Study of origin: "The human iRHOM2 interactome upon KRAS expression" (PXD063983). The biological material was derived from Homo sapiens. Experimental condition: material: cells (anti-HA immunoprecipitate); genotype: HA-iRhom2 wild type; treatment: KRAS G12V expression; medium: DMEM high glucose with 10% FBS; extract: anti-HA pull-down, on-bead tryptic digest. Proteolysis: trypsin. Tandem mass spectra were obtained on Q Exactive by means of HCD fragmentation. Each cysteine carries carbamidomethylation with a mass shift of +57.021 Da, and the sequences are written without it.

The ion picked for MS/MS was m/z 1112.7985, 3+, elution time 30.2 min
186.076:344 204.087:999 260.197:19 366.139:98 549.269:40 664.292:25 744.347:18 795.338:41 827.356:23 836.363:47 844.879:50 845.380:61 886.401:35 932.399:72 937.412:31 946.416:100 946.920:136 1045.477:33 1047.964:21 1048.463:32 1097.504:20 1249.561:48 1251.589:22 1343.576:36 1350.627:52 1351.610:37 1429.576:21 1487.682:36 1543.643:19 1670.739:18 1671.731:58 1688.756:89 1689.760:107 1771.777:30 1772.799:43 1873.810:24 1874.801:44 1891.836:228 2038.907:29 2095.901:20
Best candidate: SN(HexNAc5Hex3Fuc1)HTGFLHMDCEIK
Confidence: probable
Matched intensity: 83%
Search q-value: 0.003
Observed mass: 3335.374 Da
Assignments: 186.076 [oxonium HexNAc-H2O], 204.087 [oxonium HexNAc], 260.197 [y2+], 366.139 [oxonium HexHexNAc], 549.269 [y4+], 664.292 [y5+], 744.347 [y12++], 795.338 [y6+], 844.879 [Y0++], 845.380 [Y0++ isotope], 932.399 [y7+], 946.416 [Y1++], 946.920 [Y1++ isotope], 1045.477 [y8+], 1047.964 [Y2++], 1048.463 [Y2++ isotope], 1249.561 [y10+], 1350.627 [y11+], 1429.576 [b12+], 1487.682 [y12+], 1688.756 [Y0+], 1689.760 [Y0+ isotope], 1891.836 [Y1+]